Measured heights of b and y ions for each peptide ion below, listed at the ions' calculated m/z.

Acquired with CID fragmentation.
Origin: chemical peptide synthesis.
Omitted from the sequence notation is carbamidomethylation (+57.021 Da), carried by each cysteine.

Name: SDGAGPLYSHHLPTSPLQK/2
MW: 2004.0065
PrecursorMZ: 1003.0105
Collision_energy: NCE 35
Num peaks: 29
388.146 3 b5+
485.199 13 b6+
572.340 5 y5+
598.283 2 b7+
673.388 2 y6+
704.373 5 y12++
717.344 10 b14++
760.915 3 y13++
761.346 3 b8+
770.441 59 y7+
809.441 13 y14++
837.952 20 y15++
848.378 3 b9+
865.928 7 b17++
873.470 5 y16++
883.525 16 y8+
901.981 100 y17++
929.958 26 b18++
959.495 3 y18++
985.437 28 b10+
1020.584 10 y9+
1122.496 13 b11+
1157.643 7 y10+
1235.580 56 b12+
1244.675 16 y11+
1407.738 7 y12+
1433.681 3 b14+
1520.713 5 b15+
1730.850 3 b17+

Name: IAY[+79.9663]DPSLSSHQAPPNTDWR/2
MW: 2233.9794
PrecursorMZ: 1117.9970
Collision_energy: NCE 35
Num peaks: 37
361.198 16 y2+
428.158 1 b3+
543.185 10 b4+
577.273 2 y4+
611.292 2 y10++
654.808 1 y11++
675.790 1 b12++
691.316 3 y5+
727.270 2 b6+
788.369 5 y6+
798.382 1 y14++
840.354 7 b7+
846.908 55 y15++
880.388 2 b16++
885.421 100 y7+
904.422 6 y16++
927.386 2 b8+
937.901 2 b17++
956.458 20 y8+
1014.418 2 b9+
1025.936 6 y17++
1030.941 2 b18++
1061.455 5 y18++
1084.517 8 y9+
1151.477 4 b10+
1221.576 4 y10+
1279.535 16 b11+
1308.608 7 y11+
1350.573 78 b12+
1395.640 11 y12+
1447.625 2 b13+
1508.724 3 y13+
1544.678 1 b14+
1658.721 2 b15+
1692.809 7 y15+
1759.769 2 b16+
1874.796 16 b17+

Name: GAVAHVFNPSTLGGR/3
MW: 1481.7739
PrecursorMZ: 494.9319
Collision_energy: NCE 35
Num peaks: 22
175.119 4 y1+
232.140 7 y2+
252.150 4 y5++
289.162 100 y3+
344.193 89 y7++
398.709 44 b8++
401.214 15 y8++
402.246 56 y4+
447.235 22 b9++
474.749 11 y9++
503.294 93 y5+
535.299 4 b6+
541.275 41 b11++
590.326 22 y6+
597.817 93 b12++
626.328 22 b13++
628.331 19 y12++
677.865 11 y13++
682.367 11 b7+
687.378 26 y7+
796.410 48 b8+
980.495 4 b10+

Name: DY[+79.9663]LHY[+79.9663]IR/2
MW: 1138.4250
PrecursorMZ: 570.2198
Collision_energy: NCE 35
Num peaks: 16
175.119 15 y1+
288.203 16 y2+
334.649 18 y4++
359.064 72 b2+
391.191 27 y5++
426.622 7 b5++
472.148 28 b3+
483.164 6 b6++
512.706 68 y6++
531.233 100 y3+
609.207 40 b4+
668.292 73 y4+
781.376 51 y5+
852.237 16 b5+
965.321 21 b6+
1024.405 1 y6+

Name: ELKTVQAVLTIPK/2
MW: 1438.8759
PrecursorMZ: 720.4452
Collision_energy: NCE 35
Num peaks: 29
243.134 2 b2+
244.166 13 y2+
335.729 3 y6++
350.205 2 b6++
357.250 14 y3+
371.229 13 b3+
435.276 4 y8++
458.297 65 y4+
472.277 17 b4+
484.811 3 y9++
491.800 3 b9++
535.334 63 y10++
542.324 6 b10++
571.345 38 b5+
599.382 82 y11++
647.392 14 b12++
655.924 83 y12++
670.450 32 y6+
699.404 54 b6+
741.487 34 y7+
770.441 8 b7+
869.509 100 b8+
968.614 58 y9+
982.593 8 b9+
1069.662 83 y10+
1083.641 7 b10+
1196.725 8 b11+
1197.757 6 y11+
1293.778 5 b12+